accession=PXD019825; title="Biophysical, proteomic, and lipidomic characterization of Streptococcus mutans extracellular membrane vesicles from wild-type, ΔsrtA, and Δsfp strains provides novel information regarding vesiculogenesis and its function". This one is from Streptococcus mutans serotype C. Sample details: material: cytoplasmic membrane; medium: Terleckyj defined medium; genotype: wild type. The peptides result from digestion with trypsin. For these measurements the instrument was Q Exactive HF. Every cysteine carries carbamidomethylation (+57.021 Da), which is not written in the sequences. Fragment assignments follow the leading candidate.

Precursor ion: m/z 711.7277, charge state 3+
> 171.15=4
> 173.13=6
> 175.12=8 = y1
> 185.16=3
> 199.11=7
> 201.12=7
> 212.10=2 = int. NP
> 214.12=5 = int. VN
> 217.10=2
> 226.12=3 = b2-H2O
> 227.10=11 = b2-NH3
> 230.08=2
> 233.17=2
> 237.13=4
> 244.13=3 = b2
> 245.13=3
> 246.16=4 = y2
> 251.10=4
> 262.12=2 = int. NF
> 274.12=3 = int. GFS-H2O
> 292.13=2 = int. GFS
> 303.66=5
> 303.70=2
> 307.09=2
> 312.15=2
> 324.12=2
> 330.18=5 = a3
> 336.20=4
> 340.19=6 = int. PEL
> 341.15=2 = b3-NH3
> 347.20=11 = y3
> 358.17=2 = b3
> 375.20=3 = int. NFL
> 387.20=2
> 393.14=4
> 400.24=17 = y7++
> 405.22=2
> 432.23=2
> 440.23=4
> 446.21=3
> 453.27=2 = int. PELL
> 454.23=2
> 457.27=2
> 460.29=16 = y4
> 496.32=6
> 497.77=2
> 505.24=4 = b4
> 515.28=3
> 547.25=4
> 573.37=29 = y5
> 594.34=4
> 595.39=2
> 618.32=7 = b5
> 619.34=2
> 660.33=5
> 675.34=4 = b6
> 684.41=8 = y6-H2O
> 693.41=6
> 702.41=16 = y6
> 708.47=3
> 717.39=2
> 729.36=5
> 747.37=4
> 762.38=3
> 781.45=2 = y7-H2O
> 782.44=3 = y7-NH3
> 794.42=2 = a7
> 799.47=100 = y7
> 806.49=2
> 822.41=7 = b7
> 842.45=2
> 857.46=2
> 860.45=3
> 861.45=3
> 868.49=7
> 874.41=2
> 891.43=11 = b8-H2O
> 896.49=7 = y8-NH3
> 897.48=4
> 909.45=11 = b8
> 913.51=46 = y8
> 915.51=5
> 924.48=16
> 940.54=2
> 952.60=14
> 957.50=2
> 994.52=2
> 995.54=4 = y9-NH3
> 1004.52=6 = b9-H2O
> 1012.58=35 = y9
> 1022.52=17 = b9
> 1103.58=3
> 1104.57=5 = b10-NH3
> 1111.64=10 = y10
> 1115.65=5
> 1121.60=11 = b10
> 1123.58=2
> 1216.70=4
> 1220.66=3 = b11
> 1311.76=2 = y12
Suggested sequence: DKNFLGFSLVVNPELLTAR [0.99]
Chemical formula: C98H157N25O28
Monoisotopic mass: 2132.1630 Da
Matched intensity: 69%
Cleavages seen: 17 of 18
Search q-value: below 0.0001
Protein: Trk system potassium uptake protein TrkA (trkA, A0AAX1K2F9)
Precursor neutral mass: 2132.161 Da
Residues the ladder does not order: D1-K2
Likely interfering peptide: SIKADMTLFDYNDLTYPFIVHVIK, charge 4, m/z 711.62; its peaks: b2 201.12, y4 496.32, b5 515.28, y6 708.47, b7 747.37, b8 860.45, y8 952.60